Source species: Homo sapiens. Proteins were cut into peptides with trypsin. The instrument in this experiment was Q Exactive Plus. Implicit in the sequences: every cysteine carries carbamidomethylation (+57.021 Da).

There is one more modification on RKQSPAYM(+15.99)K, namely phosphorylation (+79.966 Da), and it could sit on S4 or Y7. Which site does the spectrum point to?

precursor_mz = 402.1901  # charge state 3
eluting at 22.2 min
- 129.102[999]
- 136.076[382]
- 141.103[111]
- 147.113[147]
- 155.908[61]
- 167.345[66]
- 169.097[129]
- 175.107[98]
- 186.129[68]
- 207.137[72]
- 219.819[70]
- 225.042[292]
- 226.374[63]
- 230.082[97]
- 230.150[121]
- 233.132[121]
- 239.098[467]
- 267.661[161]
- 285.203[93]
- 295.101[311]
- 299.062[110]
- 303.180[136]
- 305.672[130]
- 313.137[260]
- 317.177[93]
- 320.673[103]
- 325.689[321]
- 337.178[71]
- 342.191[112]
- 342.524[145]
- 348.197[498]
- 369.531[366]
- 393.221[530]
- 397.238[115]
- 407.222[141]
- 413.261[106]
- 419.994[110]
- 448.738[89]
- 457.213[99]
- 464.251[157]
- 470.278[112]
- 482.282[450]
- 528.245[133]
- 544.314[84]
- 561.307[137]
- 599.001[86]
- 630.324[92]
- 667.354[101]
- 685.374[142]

Take y3 at 457.213 and y4 at 528.245: this evidence fits S4 and not Y7. S4 is the modified position, so the peptide reads RKQS(+79.97)PAYM(+15.99)K.

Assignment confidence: confident, 99%
Assigned peaks: y1-H2O at 129.102, Imm-Y at 136.076, y1 at 147.113, b3++ at 207.137, y2-CH4SO at 230.150, b2 at 285.203, b6-H3PO4++ at 325.689, precursor-H3PO4+++ at 369.531, b7-H3PO4++ at 407.222, b3 at 413.261, y3 at 457.213, y4-CH4SO at 464.251, b4-H3PO4 at 482.282, y4 at 528.245